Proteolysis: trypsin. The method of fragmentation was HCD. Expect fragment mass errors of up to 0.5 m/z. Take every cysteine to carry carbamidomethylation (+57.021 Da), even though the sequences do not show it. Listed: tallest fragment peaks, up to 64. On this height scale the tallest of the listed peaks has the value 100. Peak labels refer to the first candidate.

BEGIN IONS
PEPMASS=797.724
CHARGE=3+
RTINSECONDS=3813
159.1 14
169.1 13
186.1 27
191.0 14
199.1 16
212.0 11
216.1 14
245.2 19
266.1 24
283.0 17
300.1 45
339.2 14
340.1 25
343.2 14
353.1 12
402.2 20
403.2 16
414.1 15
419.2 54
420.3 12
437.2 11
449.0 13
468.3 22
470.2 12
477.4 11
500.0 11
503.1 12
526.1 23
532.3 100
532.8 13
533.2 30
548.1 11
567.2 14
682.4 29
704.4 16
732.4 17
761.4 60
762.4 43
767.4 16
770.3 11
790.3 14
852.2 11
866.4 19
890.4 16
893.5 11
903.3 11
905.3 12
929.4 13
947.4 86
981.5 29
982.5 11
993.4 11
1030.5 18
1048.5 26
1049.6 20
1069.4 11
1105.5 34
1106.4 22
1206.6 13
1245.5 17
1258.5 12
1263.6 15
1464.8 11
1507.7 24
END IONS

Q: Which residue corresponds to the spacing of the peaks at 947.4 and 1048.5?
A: With a residue mass of 101.0, threonine (T) matches the gap of 101.1.

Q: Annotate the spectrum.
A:
169.1 b2-NH3
186.1 b2
199.1 b4^2
300.1 b3
419.2 y3
420.3 y3 iso1
526.1 b5
532.3 y4
704.4 y6
761.4 y7
767.4 b7
866.4 b8
890.4 y8
929.4 y9-H2O
947.4 y9
981.5 b9
982.5 b9 iso1
1030.5 y10-H2O
1048.5 y10
1049.6 y10 iso1
1105.5 y11
1106.4 y11 iso1
1206.6 y12
1245.5 y13-H2O
1263.6 y13
1507.7 y15-H2O

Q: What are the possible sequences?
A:
* GKNPELQVDFGTGTGEGGDIPFR (secure, 99%)

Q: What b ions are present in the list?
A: b2, b3, b4, b5, b7, b8 and b9.